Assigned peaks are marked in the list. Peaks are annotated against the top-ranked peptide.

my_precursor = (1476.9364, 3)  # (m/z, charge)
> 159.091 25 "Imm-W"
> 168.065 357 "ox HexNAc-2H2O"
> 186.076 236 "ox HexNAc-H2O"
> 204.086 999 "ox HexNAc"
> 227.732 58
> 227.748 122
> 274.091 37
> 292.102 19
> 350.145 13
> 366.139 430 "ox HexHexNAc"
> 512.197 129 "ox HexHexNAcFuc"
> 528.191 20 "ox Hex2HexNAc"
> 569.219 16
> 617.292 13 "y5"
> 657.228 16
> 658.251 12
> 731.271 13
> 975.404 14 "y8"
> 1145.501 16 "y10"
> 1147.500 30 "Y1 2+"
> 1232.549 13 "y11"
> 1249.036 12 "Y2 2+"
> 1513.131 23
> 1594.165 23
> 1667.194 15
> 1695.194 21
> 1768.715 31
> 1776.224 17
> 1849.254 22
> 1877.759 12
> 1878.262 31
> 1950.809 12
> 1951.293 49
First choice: LDWLGNC[Carbamidomethyl]SGLNDESYGYK, glycosylated (about 2337 Da of glycan, composition uncertain), taking the precursor as the M+1 isotope peak
Confidence in the match: probable, 90%

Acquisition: Protease: trypsin. Fragmentation by HCD.